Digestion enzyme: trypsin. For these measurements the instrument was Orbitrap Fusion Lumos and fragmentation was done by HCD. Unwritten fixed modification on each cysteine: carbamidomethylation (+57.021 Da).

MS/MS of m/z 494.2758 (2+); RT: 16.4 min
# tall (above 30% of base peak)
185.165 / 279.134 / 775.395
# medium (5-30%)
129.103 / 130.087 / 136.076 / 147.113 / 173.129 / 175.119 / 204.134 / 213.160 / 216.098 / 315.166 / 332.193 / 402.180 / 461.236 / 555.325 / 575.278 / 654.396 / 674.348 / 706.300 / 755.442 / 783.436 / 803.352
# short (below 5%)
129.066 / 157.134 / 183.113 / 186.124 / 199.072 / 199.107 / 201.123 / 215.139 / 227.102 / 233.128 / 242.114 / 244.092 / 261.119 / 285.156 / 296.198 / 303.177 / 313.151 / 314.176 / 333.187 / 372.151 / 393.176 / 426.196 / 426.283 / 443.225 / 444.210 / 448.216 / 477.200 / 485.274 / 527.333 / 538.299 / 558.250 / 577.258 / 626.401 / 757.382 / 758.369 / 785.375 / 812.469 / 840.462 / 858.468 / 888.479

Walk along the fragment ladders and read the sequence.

The precursor, m/z 494.2758 with charge state 2+, has neutral mass 986.537 Da.

The y ladder begins at 19.018 (water plus a proton) and is read from the C-terminus:
y1 147.113: +128.095 = K
y2 204.134: +57.021 = G
y3 332.193: +128.059 = Q
y4 461.236: +129.043 = E
y5 575.278: +114.042 = N
y6 674.348: +99.070 = V
y7 775.395: +101.047 = T
y8 888.479: +113.084 = L/I
Difference between MH+ and the last y ion: 99.07 = V

Spectrum assigned to VITVNEQGK (calc. 986.540 Da). The masses do not tell L from I, so that choice is not read from the ladders.

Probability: 0.99
Labelled peaks: 129.103 is y(1)-H2O, 130.087 is y(1)-NH3, 147.113 is y(1), 173.129 is int. TV-CO, 183.113 is int. TV-H2O, 185.165 is a(2), 186.124 is y(2)-H2O, 201.123 is int. TV, 204.134 is y(2), 213.160 is b(2), 215.139 is int. IT, 216.098 is int. NE-CO, 244.092 is int. NE, 279.134 is y(5)-H2O++, 296.198 is b(3)-H2O, 315.166 is y(3)-NH3, 332.193 is y(3), 372.151 is int. NEQ, 443.225 is y(4)-H2O, 444.210 is y(4)-NH3, 461.236 is y(4), 485.274 is prec-H2O++, 558.250 is y(5)-NH3, 575.278 is y(5), 674.348 is y(6), 757.382 is y(7)-H2O, 758.369 is y(7)-NH3, 775.395 is y(7), 888.479 is y(8)
Looks chimeric with: RVGIEVEGK, charge 2, m/z 493.79; its peaks: 426.283 is b(4), 555.325 is b(5), 654.396 is b(6), 783.436 is b(7), 840.462 is b(8)